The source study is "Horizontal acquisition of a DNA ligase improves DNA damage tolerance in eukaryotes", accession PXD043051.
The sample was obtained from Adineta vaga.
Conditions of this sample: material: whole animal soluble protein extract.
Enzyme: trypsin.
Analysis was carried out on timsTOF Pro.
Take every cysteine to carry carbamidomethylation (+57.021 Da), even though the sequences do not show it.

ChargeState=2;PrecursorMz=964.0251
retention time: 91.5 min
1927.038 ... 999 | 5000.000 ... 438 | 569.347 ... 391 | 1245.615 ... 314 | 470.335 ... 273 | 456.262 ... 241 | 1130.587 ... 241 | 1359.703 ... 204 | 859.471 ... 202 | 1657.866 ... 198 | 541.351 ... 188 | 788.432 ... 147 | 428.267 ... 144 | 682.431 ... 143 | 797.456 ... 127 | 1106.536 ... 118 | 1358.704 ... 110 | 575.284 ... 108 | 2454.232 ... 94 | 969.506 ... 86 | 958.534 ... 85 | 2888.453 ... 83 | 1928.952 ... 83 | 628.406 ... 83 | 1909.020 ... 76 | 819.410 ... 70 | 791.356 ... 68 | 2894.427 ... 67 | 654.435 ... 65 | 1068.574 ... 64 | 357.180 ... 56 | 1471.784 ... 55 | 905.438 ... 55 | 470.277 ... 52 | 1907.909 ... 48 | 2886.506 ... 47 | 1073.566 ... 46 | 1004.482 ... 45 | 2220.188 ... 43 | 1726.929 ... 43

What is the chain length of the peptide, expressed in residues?
It contains 18 residues.

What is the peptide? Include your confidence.
LGVWILDGDVACSAPLLK (near certain, 99%)

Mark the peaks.
470.335 [y4], 628.406 [y6], 788.432 [y7], 859.471 [y8], 958.534 [y9], 1073.566 [y10], 1130.587 [y11], 1245.615 [y12], 1358.704 [y13], 1471.784 [y14], 1657.866 [y15], 456.262 [b4], 569.347 [b5], 682.431 [b6], 797.456 [b7], 969.506 [b9], 1068.574 [b10], 428.267 [a4], 541.351 [a5], 654.435 [a6], 1927.038 [precursor]

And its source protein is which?
Dynein light intermediate chain (QVE165_LOCUS37848, A0A815M000, Adineta steineri), residues 94 to 111 (not unique: other genes encoding it, 9).

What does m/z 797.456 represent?
That's b7 at m/z 797.456, in other words the first 7 residues (LGVWILD), charge 1+.

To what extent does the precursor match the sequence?
By calculation the m/z is 964.0215, which means an error of +3.7 ppm.